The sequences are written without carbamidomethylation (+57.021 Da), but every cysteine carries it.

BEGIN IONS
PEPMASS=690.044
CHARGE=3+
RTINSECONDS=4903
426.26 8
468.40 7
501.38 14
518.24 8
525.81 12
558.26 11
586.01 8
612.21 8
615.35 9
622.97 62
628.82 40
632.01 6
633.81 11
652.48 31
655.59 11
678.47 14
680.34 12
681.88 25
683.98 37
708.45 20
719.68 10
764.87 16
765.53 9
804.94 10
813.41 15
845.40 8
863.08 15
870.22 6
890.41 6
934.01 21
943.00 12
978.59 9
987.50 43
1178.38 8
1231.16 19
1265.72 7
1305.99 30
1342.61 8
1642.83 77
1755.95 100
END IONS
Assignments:
b4 426.26
b8-H2O^2+ 468.40
y4 501.38
y9^2+ 558.26
y14^3+ 586.01
y5-H2O 612.21
y10^2+ 615.35
y15^3+ 628.82
y16^3+ 652.48
b11^2+ 655.59
prec-H2O^3+ 683.98
y11^2+ 708.45
b12^2+ 719.68
y12^2+ 764.87
y13-NH3^2+ or y13-H2O^2+ 813.41
y7 890.41
y8 987.50
y13 1642.83
y14 1755.95
Candidate: LAQLNLWNKPMEERPTK
Confidence in the match: confident, 99%
Chemical formula: C92H150N26O26S; Theoretical neutral mass: 2067.0935 Da; Intensity explained: 60%; Bonds covered: 13 of 16; Protein: CGGC domain-containing protein (dnm_011430, A0A975GLT2); Organism: Desulfonema magnum; Neutral mass: 2067.110 Da

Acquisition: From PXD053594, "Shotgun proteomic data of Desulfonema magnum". The analysed material came from Desulfonema magnum str. Montpellier. Sample details: material: cells; medium: butyrate; extract: whole-cell lysate, in-solution tryptic digest (shotgun). The digesting enzyme was trypsin. Instrument | Bruker Daltonics amaZon series. Fragment tolerance: 0.5 m/z.